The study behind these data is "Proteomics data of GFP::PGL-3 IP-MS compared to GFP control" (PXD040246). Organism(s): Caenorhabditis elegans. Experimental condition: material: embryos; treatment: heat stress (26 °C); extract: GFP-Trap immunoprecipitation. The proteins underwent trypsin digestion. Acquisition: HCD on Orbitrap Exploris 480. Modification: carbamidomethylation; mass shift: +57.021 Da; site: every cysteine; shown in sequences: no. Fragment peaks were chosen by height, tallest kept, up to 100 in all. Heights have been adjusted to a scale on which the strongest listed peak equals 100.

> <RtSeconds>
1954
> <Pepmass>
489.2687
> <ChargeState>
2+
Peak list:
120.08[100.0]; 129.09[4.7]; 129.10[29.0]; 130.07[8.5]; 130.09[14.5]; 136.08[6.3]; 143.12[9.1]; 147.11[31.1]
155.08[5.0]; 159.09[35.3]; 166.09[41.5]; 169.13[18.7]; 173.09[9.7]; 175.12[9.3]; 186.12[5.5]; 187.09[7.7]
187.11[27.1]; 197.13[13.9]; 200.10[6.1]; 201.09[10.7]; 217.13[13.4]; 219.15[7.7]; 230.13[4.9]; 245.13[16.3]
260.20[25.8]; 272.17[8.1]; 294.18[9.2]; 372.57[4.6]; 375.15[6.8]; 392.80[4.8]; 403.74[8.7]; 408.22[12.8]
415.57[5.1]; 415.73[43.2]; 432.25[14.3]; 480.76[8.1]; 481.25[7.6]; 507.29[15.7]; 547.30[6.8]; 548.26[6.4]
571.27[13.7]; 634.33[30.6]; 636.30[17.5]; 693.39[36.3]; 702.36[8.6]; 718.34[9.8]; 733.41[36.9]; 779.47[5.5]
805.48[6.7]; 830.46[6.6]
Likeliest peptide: FPVSTADIK [very strong]
PTMs: none | Mass error: -0.1 ppm | Share of listed intensity explained: 58% | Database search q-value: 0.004 | Observed mass: 976.523 Da
Assignments: imm. F at 120.08 | y1-H2O at 129.10 | y1-NH3 at 130.09 | y1 at 147.11 | internal-TA-H2O at 155.08 | internal-PV-CO at 169.13 | internal-TA at 173.09 | internal-VS at 187.11 | internal-PV at 197.13 | a2 at 217.13 | b2 at 245.13 | y2 at 260.20 | internal-STAD at 375.15 | y8^2 at 415.73 | precursor-NH3^2 at 480.76 | internal-PVSTAD at 571.27 | y6 at 634.33 | b7 at 718.34 | y7 at 733.41 | y8 at 830.46